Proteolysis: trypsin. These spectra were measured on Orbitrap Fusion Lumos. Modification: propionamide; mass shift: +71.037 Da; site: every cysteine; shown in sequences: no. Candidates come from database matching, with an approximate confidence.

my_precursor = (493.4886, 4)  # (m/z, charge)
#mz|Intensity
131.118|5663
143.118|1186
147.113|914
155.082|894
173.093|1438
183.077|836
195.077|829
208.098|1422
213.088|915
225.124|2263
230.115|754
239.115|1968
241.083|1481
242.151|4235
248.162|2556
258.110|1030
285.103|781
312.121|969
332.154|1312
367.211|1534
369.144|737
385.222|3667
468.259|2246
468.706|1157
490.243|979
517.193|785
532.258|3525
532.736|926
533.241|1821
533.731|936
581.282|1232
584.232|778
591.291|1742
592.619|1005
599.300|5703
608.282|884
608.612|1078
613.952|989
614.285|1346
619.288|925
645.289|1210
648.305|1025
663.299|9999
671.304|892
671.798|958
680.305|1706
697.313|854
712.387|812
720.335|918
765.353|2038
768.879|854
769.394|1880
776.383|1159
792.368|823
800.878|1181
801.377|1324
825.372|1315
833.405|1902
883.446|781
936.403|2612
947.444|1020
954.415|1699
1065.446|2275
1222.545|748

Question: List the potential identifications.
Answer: LQEAGIHTCNGLMM[Oxidation]HTK
Confidence: 0.95

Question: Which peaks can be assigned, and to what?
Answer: y1 (147.113); b2-NH3 (225.124); internal-QE-CO (230.115); internal-HT (239.115); b2 (242.151); y2 (248.162); internal-QE (258.110); internal-M[Oxidation]H (285.103); y5^2+ (332.154); y3-H2O (367.211); y3 (385.222); y4-CH4SO (468.259); internal-MM[Oxidation]HT (517.193); y4 (532.258); y5-CH4SO (599.300); y5-H2O (645.289); y11-CH4SO^2+ (648.305); y5 (663.299); y11-H2O^2+ (671.304); y11-NH3^2+ (671.798); y11^2+ (680.305); y6-CH4SO (712.387); y13^2+ (765.353); y14-CH4SO^2+ (768.879); y6 (776.383); y14-NH3^2+ (792.368); y14^2+ (800.878); y14^2+ iso1 (801.377); y7 (833.405); y8-CH4SO (883.446); y8 (947.444); y10 (1222.545)